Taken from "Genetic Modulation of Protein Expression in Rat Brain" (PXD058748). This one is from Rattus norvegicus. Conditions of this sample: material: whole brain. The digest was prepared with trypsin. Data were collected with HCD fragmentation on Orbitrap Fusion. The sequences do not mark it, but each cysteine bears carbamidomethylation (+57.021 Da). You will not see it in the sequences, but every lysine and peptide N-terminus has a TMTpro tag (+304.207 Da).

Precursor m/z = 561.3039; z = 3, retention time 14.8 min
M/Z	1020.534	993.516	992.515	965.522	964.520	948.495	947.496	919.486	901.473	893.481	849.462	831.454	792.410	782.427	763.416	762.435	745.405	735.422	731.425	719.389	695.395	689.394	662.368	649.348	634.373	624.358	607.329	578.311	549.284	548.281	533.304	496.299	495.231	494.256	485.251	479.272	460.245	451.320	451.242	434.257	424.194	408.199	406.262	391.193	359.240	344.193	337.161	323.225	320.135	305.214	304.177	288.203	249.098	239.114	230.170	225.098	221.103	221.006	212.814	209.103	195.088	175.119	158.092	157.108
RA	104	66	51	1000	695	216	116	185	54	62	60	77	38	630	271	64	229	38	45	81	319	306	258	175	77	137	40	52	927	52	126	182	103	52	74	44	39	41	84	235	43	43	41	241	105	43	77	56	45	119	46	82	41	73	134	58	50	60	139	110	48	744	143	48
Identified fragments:
175.119: y1
288.203: y2
359.240: y3
496.299: y4
624.358: y5
695.395: y6
782.427: y7
919.486: y8
460.245: y8(2+)
1020.534: y9
434.257: b1
549.284: b2
662.368: b3
763.416: b4
494.256: b6(2+)
157.108: y1-H2O
158.092: y1-NH3
479.272: y4-NH3
607.329: y5-NH3
901.473: y8-H2O
451.242: y8-H2O(2+)
745.405: b4-H2O
485.251: b6-H2O(2+)
406.262: a1
634.373: a3
735.422: a4
209.103: int(HA)
221.103: int(TH-H2O)
225.098: int(HS)
239.114: int(TH)
337.161: int(AQH)
408.199: int(AQHA)
424.194: int(HSAQ)
305.214: cleaved tag
Possible peptides:
* EDITHSAQHALR, secure, 99%
Molecular formula: C65[13C]7H117N21[15N]2O23 | Monoisotopic mass: 1680.8868 Da | Precursor error: +1.8 ppm | Bond coverage: 11 of 11 | Taxon: Rattus norvegicus | Order not fixed by the main ion series: none
Further peaks fit a co-eluting peptide: EGSALSVR (2+, m/z 561.83): b3 578.311, b4 649.348, y7 689.394, b5 762.435, b6 849.462